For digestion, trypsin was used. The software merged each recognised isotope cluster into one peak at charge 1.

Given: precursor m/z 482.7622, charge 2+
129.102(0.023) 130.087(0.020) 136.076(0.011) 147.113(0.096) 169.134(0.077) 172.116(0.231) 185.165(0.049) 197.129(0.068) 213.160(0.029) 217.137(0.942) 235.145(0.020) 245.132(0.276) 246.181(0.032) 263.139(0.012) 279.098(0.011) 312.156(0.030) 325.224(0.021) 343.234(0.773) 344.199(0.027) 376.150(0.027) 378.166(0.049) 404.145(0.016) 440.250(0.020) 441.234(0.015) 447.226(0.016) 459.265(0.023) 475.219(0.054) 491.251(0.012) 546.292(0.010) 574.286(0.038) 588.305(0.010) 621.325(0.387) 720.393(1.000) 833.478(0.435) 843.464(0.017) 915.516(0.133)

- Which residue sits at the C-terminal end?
  It is lysine (K).

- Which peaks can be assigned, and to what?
  y1: 147.113
y2: 246.181
y3: 343.234
y5: 621.325
y6: 720.393
y7: 833.478
b2: 245.132
b3: 344.199
y1-H2O: 129.102
y1-NH3: 130.087
y3-H2O: 325.224
y4-H2O: 440.250
y4-NH3: 441.234
a2: 217.137
int(PV-CO): 169.134
int(LV-CO): 185.165
int(PV): 197.129
int(LV): 213.160
int(VY-CO): 235.145
int(VY): 263.139
int(YD): 279.098
int(DPV): 312.156
int(YDP): 376.150
int(VYD): 378.166
int(VYDP): 475.219
int(LVYD): 491.251
Imm-Y: 136.076

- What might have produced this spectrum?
  #1 MLVYDPVK, probability 99%

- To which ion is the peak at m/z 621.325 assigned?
  m/z 621.325 is labelled y5, which refers to the last 5 residues (YDPVK), charge 1+.

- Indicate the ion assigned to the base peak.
  You are looking at y6 at m/z 720.393, which corresponds to the last 6 residues (VYDPVK), charge 1+.